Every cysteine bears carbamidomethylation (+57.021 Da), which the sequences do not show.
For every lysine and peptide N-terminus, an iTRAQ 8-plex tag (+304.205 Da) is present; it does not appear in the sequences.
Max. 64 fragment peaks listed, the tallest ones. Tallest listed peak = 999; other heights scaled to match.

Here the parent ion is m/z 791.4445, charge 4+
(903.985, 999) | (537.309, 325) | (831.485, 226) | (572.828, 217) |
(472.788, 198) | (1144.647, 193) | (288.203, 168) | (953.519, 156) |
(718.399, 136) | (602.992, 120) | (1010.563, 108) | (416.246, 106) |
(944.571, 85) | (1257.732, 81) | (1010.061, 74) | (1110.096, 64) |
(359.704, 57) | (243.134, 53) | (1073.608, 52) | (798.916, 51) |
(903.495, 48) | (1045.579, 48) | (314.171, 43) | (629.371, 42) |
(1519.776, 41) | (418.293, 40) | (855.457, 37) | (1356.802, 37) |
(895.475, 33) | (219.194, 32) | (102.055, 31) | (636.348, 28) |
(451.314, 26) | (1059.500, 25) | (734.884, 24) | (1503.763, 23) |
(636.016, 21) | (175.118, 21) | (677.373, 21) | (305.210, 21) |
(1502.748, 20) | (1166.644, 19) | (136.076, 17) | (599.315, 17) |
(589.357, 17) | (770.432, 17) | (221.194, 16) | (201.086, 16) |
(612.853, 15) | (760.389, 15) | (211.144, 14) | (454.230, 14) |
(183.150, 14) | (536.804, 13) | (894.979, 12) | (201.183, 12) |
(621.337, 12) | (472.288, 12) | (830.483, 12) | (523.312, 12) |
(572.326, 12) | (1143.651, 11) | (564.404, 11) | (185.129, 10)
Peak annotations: {"y1": 175.118, "y2": 288.203, "y5": 621.337, "y8++": 612.853, "y9++": 677.373, "y10++": 734.884, "y11++": 798.916, "y12++": 855.457, "y13++": 903.985, "y13+++": 602.992, "y14++": 953.519, "y14+++": 636.016, "y15++": 1010.061, "y16++": 1045.579, "y17++": 1110.096, "y18++": 1166.644, "b1": 418.293, "b3": 589.357, "b4": 718.399, "b5": 831.485, "b6": 944.571, "b7": 1073.608, "b8": 1144.647, "b9": 1257.732, "b10": 1356.802, "y13-H2O++": 894.979, "y13-NH3++": 895.475, "PL-CO internal": 183.150, "AL internal": 185.129, "EA internal": 201.086, "PL internal": 211.144, "EL internal": 243.134, "LEA internal": 314.171, "PLQD internal": 454.230, "E immonium": 102.055, "intact tag": 305.210, "y14+++ M+1": 636.348, "y15++ M+1": 1010.563}
Suggested sequence: LGNELLEALVPLQDEGNKFADIR - high, 99%
Mods: only the fixed ones
Formula: C127[13C]14H232N36[15N]2O43
Calculated mass: 3161.7546 Da
Intensity explained: 70%
Backbone bonds with an ion: 17 of 22
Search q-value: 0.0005
Source protein: THO complex subunit 2 (PHATRDRAFT_44632, B7FUR3)
Protein positions: 1177-1199
Organism: Phaeodactylum tricornutum
Order not shown by the fragments: G2-N3, G16-K18, F19-D21

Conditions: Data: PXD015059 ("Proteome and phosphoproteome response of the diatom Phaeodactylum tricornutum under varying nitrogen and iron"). organism=Phaeodactylum tricornutum. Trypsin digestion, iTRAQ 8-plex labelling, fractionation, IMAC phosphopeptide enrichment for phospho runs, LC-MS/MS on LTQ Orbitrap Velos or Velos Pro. Protease used: trypsin. Acquired on LTQ Orbitrap Velos.